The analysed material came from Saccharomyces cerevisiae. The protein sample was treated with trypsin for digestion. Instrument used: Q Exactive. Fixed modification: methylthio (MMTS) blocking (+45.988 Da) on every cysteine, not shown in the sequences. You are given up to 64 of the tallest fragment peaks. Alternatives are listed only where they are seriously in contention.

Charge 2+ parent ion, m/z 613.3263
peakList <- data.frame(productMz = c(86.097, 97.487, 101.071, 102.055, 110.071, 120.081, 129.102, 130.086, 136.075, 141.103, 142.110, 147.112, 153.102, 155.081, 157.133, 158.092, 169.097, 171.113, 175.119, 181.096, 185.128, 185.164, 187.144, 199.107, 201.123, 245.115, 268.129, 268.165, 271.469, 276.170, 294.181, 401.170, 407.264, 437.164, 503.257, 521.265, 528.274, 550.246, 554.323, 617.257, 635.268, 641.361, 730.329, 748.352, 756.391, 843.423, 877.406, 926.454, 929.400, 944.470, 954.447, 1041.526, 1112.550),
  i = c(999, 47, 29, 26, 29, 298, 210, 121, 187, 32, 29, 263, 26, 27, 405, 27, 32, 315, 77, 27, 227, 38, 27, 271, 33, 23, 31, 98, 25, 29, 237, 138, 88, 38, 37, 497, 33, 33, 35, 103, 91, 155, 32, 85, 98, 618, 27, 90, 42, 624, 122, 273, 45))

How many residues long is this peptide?
11 amino acid residues.

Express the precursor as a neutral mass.
1224.638 Da, obtained as 2 × (m/z − 1.00728).

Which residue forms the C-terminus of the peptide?
That is lysine (K).

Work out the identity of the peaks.
147.112 [y1 +K] | 294.181 [y2 +F] | 407.264 [y3 +I] | 641.361 [y5 +SF] | 756.391 [y6 +D] | 843.423 [y7 +S] | 944.470 [y8 +T] | 1041.526 [y9 +P] | 521.265 [y9++] | 1112.550 [y10 +A] | 185.128 [b2 +IA] | 129.102 [y1-H2O] | 130.086 [y1-NH3] | 276.170 [y2-H2O] | 926.454 [y8-H2O] | 157.133 [a2] | 141.103 [internal AP-CO] | 169.097 [internal AP] | 171.113 [internal PT-CO] | 181.096 [internal PT-H2O] | 199.107 [internal PT] | 437.164 [internal SDSF] | 635.268 [internal PTSDSF] | 86.097 [imm. L/I] | 120.081 [imm. F]

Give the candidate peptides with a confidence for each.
{"IAPTSDSFIFK": "near certain, 99%"}

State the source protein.
Sulfite reductase [NADPH] subunit beta (MET5, P47169), residues 465 to 475.

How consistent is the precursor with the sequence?
The calculated m/z comes out at 613.3268, for an error of -0.8 ppm.

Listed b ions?
b2.